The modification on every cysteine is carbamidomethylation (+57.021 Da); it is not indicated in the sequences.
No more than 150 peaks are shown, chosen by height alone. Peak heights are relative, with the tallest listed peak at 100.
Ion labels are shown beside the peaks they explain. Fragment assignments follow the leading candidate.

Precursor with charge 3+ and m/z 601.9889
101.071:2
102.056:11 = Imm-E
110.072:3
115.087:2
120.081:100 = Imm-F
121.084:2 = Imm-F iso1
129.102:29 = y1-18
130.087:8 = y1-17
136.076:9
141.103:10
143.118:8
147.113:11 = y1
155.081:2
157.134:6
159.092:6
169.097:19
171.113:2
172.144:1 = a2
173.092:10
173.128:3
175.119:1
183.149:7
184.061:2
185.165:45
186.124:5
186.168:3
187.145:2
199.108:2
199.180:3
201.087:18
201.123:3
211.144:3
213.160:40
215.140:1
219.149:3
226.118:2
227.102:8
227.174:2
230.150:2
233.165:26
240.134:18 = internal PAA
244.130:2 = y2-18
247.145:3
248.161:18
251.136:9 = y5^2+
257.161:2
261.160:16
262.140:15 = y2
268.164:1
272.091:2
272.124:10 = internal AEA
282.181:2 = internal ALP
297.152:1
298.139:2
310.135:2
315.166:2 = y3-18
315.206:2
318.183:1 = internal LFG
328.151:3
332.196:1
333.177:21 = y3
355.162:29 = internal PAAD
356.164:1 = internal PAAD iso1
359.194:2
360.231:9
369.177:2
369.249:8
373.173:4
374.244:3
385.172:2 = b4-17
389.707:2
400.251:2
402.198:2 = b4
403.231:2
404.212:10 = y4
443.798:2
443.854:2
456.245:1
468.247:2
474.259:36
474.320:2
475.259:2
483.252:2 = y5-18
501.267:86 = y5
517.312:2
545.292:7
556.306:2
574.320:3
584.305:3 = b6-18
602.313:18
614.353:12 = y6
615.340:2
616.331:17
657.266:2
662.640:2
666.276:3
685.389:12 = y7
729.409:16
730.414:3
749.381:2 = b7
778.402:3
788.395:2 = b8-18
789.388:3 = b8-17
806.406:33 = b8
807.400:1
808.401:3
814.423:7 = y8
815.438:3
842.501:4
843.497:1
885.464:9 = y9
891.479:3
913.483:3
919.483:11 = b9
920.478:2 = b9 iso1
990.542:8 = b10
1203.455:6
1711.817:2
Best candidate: KASDSLFGLAEALPAADK [confident]
Chemical formula: C80H130N20O27 | Calculated mass: 1802.9414 Da | Precursor error: +1.9 ppm | Matched intensity: 49% | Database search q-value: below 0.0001 | Protein: Uncharacterized protein (FUT82_14265, A0A0B7GWS4) | Residues whose order the peaks leave open: K1-D4, S5-F7
Probably mixed in: VLFLIAAPETK, 2+, precursor 601.36. Ions: 213.160 b2, 248.161 y2, 360.231 b3, 474.259 y4, 545.292 y5, 616.331 y6, 842.501 y8

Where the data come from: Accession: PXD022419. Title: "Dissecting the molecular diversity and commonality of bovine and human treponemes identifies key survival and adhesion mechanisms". Conditions of this sample: material: cell pellet. The protease used was trypsin. Note that the instrument was Q Exactive.